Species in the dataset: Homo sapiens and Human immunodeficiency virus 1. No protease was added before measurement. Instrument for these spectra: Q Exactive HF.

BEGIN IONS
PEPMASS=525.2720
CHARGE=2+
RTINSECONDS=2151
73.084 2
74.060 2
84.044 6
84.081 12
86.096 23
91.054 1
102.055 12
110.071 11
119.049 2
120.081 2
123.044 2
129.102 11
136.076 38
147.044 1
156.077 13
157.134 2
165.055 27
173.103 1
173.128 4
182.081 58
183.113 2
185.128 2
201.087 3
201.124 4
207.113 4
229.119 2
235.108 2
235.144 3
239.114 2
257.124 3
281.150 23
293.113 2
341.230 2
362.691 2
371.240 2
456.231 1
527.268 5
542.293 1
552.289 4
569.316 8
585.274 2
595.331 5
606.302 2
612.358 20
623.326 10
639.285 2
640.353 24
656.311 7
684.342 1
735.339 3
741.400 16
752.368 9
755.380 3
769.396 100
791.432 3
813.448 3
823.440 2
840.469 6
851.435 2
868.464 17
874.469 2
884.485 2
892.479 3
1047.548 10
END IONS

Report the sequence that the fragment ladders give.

With a charge of 2+, the precursor at m/z 525.2720 amounts to 1048.529 Da as a neutral molecule.

b-ion series, N-terminus onward, starting at 1.007 (a proton):
b2 185.128: +184.121 = possibly A + L/I (order not shown)
b3 341.230: +156.102 = R
b5 569.316: +228.086 = possibly M + P, or N + N (order not shown)
b6 640.353: +71.037 = A
b7 769.396: +129.043 = E
b8 868.464: +99.068 = V
Taking water and the last b ion from MH+ leaves 163.06 = Y

These singly charged ions give only part of the sequence: [184.121]R[228.086]AEVY.

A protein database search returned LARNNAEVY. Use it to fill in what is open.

184.121 Da is LA, whose residues add up to 184.121.
228.086 Da is NN, whose residues add up to 228.086.
Whole peptide: calculated 1048.530 Da, measured 1048.529.

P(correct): 99%
Peak labels:
immonium E-H2O: 84.044
immonium L/I: 86.096
immonium E: 102.055
immonium Y: 136.076
a2+: 157.134
y1+: 182.081
b2+: 185.128
int AE: 201.087
int EV-CO: 201.124
int EV: 229.119
y2+: 281.150
b3+: 341.230
int ARNN: 456.231
b5-NH3+: 552.289
b5+: 569.316
a6+: 612.358
b6-NH3+: 623.326
b6+: 640.353
a7+: 741.400
b7-NH3+: 752.368
b7+: 769.396
a8+: 840.469
b8-NH3+: 851.435
b8+: 868.464